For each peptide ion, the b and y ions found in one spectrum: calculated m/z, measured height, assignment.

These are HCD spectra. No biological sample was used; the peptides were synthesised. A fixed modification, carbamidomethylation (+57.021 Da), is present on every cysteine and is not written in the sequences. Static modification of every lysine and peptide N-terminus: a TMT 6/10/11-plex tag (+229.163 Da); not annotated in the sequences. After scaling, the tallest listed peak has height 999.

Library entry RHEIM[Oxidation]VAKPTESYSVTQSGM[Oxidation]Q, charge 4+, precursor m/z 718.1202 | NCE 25
(147.076, 416)(y1+) (294.112, 194)(y2+) (351.133, 139)(y3+) (438.165, 166)(y4+) (566.224, 55)(y5+)
(667.272, 83)(y6+) (673.036, 55)(b13+++) (735.070, 472)(b15+++) (768.752, 416)(b16+++) (811.438, 666)(b17+++)
(840.449, 361)(b18+++) (859.456, 694)(b19+++) (908.468, 999)(b20+++) (1102.101, 28)(b15++)

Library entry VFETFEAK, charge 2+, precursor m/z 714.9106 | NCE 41
(329.239, 999)(b1+) (376.276, 539)(y1+) (447.313, 609)(y2+) (476.307, 410)(b2+) (576.355, 290)(y3+)
(605.350, 639)(b3+) (723.424, 240)(y4+) (824.472, 240)(y5+) (853.466, 180)(b5+) (953.514, 120)(y6+)
(982.508, 270)(b6+) (1053.545, 80)(b7+) (1100.583, 230)(y7+)

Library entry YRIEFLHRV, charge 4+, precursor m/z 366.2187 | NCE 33
(206.127, 130)(y3++) (262.669, 20)(y4++) (274.187, 150)(y2+) (275.171, 150)(b2++) (331.713, 90)(b3++)
(336.203, 10)(y5++) (393.234, 30)(b1+) (396.234, 999)(b4++) (411.246, 519)(y3+) (469.768, 200)(b5++)
(524.330, 80)(y4+) (526.311, 70)(b6++) (671.399, 30)(y5+) (791.461, 30)(b4+) (938.530, 20)(b5+)

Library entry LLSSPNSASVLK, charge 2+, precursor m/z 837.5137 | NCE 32
(343.254, 999)(b1+) (376.276, 769)(y1+) (456.338, 669)(b2+) (489.360, 450)(y2+) (522.816, 40)(y8++)
(543.370, 450)(b3+) (588.428, 130)(y3+) (630.402, 440)(b4+) (675.460, 190)(y4+) (746.497, 80)(y5+)
(833.529, 70)(y6+) (841.498, 50)(b6+) (928.530, 40)(b7+) (947.572, 20)(y7+) (999.567, 60)(b8+)
(1044.625, 290)(y8+) (1086.599, 60)(b9+) (1131.657, 100)(y9+) (1185.668, 60)(b10+) (1218.689, 140)(y10+)
(1298.752, 40)(b11+) (1331.773, 70)(y11+)

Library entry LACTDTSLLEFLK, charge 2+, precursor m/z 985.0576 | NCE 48
(343.254, 999)(b1+) (376.276, 569)(y1+) (414.291, 569)(b2+) (489.360, 190)(y2+) (574.322, 280)(b3+)
(636.428, 160)(y3+) (675.370, 90)(b4+) (765.471, 90)(y4+) (790.397, 589)(b5+) (878.555, 50)(y5+)
(891.444, 170)(b6+) (978.476, 310)(b7+) (1091.560, 150)(b8+) (1204.645, 50)(b9+) (1333.687, 30)(b10+)

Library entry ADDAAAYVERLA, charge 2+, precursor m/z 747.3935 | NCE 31
(203.139, 70)(y2+) (301.207, 190)(b1+) (359.240, 300)(y3+) (416.234, 470)(b2+) (488.283, 30)(y4+)
(531.261, 999)(b3+) (587.351, 40)(y5+) (602.298, 130)(b4+) (646.328, 679)(b10++) (673.335, 170)(b5+)
(702.870, 220)(b11++) (744.373, 450)(b6+) (750.414, 80)(y6+) (821.452, 70)(y7+) (892.489, 70)(y8+)
(907.436, 280)(b7+) (963.526, 490)(y9+) (1006.504, 120)(b8+) (1078.553, 200)(y10+) (1135.547, 80)(b9+)
(1193.580, 100)(y11+)

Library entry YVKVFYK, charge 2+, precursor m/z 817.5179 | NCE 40
(376.276, 789)(y1+) (393.234, 749)(b1+) (474.818, 40)(b4++) (492.302, 420)(b2+) (539.339, 450)(y2+)
(548.352, 90)(b5++) (571.871, 100)(y5++) (621.405, 120)(y6++) (629.884, 30)(b6++) (686.407, 539)(y3+)
(785.476, 420)(y4+) (849.560, 999)(b3+) (948.628, 519)(b4+) (1095.697, 370)(b5+) (1142.734, 260)(y5+)
(1241.802, 200)(y6+) (1258.760, 110)(b6+)

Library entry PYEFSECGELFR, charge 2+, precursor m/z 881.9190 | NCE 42
(175.119, 999)(y1+) (322.187, 180)(y2+) (327.223, 50)(b1+) (435.271, 430)(y3+) (490.286, 340)(b2+)
(564.314, 40)(y4+) (619.329, 699)(b3+) (621.336, 150)(y5+) (766.397, 310)(b4+) (781.366, 330)(y6+)
(853.429, 250)(b5+) (910.409, 70)(y7+) (982.472, 220)(b6+) (997.441, 120)(y8+) (1142.503, 70)(b7+)
(1144.509, 180)(y9+) (1199.524, 110)(b8+) (1273.552, 80)(y10+) (1328.567, 140)(b9+) (1436.615, 40)(y11+)

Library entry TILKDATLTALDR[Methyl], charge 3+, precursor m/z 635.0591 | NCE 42
(189.135, 999)(y1+) (304.162, 40)(y2+) (331.218, 280)(b1+) (417.246, 30)(y3+) (444.302, 190)(b2+)
(457.826, 60)(b4++) (488.283, 50)(y4+) (515.339, 380)(b5++) (550.858, 120)(b6++) (557.386, 100)(b3+)
(589.330, 70)(y5+) (601.381, 210)(b7++) (657.924, 100)(b8++) (673.896, 50)(y10++) (702.414, 40)(y6+)
(708.447, 90)(b9++) (730.438, 60)(y11++) (743.966, 40)(b10++) (786.980, 50)(y12++) (800.508, 30)(b11++)
(803.462, 40)(y7+) (858.021, 40)(b12++) (874.499, 360)(y8+) (989.526, 60)(y9+) (1029.671, 10)(b5+)

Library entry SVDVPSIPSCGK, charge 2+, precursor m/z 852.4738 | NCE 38
(317.202, 170)(b1+) (376.276, 70)(y1+) (416.271, 80)(b2+) (433.297, 110)(y2+) (531.298, 999)(b3+)
(593.328, 70)(y3+) (630.366, 230)(b4+) (680.360, 30)(y4+) (727.419, 20)(b5+) (777.413, 450)(y5+)
(814.451, 70)(b6+) (890.497, 30)(y6+) (927.535, 30)(b7+) (977.529, 20)(y7+) (1074.582, 120)(y8+)
(1173.650, 20)(y9+)

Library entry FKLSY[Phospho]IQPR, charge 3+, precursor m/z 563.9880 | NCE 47
(175.119, 659)(y1+) (272.172, 979)(y2+) (367.752, 320)(b2++) (377.239, 400)(b1+) (400.230, 140)(y3+)
(424.294, 330)(b3++) (467.810, 999)(b4++) (513.314, 150)(y4+) (589.325, 220)(b5++) (645.867, 30)(b6++)
(734.497, 80)(b2+) (756.344, 40)(y5+) (758.422, 30)(b8++) (843.376, 90)(y6+) (847.581, 40)(b3+)
(934.613, 40)(b4+) (956.460, 130)(y7+)

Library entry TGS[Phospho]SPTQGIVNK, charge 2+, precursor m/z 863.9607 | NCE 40
(331.218, 500)(b1+) (376.276, 879)(y1+) (388.239, 470)(b2+) (490.319, 999)(y2+) (589.387, 769)(y3+)
(702.471, 130)(y4+) (759.493, 360)(y5+) (887.551, 100)(y6+) (988.599, 60)(y7+) (1085.652, 170)(y8+)
(1172.684, 40)(y9+)

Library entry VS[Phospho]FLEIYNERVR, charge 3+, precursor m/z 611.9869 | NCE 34
(175.119, 450)(y1+) (215.648, 350)(y3++) (274.187, 100)(y2+) (280.169, 30)(y4++) (329.239, 150)(b1+)
(337.191, 70)(y5++) (418.722, 140)(y6++) (430.288, 50)(y3+) (475.264, 999)(y7++) (496.237, 70)(b2+)
(539.786, 110)(y8++) (559.331, 40)(y4+) (596.328, 110)(y9++) (643.305, 90)(b3+) (669.862, 330)(y10++)
(673.374, 80)(y5+) (756.389, 100)(b4+) (780.887, 100)(b10++) (830.421, 30)(b11++) (836.437, 110)(y6+)
(885.432, 190)(b5+) (949.521, 30)(y7+) (998.516, 50)(b6+) (1078.564, 10)(y8+)

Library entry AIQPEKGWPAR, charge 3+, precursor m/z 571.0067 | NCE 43
(175.119, 989)(y1+) (246.156, 40)(y2+) (301.207, 999)(b1+) (343.209, 330)(y3+) (414.291, 609)(b2+)
(472.287, 90)(y6++) (529.288, 60)(y4+) (536.809, 10)(y7++) (542.350, 490)(b3+) (563.355, 100)(b6++)
(585.335, 120)(y8++) (586.310, 140)(y5+) (591.866, 190)(b7++) (649.364, 30)(y9++) (684.906, 50)(b8++)
(705.906, 20)(y10++) (733.432, 10)(b9++) (768.445, 70)(b5+) (768.951, 40)(b10++) (943.568, 30)(y6+)
(1072.610, 10)(y7+) (1169.663, 100)(y8+) (1297.721, 10)(y9+)